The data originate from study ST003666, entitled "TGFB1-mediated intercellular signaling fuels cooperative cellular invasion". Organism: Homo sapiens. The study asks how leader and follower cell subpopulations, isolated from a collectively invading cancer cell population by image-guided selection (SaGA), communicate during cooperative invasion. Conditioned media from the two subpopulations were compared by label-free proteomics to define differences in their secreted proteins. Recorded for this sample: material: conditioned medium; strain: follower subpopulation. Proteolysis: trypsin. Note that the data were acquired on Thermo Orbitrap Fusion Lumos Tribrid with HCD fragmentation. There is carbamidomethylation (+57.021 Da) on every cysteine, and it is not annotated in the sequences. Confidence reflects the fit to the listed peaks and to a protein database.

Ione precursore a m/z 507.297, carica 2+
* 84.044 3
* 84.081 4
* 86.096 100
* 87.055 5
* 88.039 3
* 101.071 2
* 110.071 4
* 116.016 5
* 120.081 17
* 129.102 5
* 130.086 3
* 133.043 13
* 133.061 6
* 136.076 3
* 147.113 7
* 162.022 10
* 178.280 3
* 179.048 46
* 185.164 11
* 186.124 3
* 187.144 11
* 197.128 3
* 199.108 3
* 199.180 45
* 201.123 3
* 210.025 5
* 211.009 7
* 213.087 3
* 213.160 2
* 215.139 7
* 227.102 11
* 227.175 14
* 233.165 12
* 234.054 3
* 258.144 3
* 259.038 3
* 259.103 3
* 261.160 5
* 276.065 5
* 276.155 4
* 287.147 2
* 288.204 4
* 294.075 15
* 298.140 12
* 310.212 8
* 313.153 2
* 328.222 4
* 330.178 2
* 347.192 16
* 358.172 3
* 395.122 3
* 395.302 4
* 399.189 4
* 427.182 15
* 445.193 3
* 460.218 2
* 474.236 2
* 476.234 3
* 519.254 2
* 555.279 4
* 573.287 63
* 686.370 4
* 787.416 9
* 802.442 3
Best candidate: LLTIPEAEK (prob. 99%)
Elemental formula: C46H80N10O15
Bond coverage: 7 of 8
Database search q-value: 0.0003
Protein's organism: Homo sapiens
Observed mass: 1012.579 Da
Peptide ends: one end was not made by the enzyme
Residues the ladder does not order: none
Fragment annotation:
Imm-L/I 86.10
y5 573.29
a2 199.18
y3 347.19
internal PEAE 427.18
b2 227.18
internal PEA 298.14
internal LT-CO 187.14
internal PE 227.10
y7 787.42
b3-H2O 310.21
y1 147.11
internal LT 215.14
y1-H2O 129.10
Imm-K-NH3 84.08
y5-H2O 555.28
y6 686.37
b3 328.22
y2 276.16
y1-NH3 130.09
Imm-E-H2O 84.04
y4 476.23
internal PE-CO 199.11
internal LT-H2O 197.13
y2-H2O 258.14
y5++ 287.15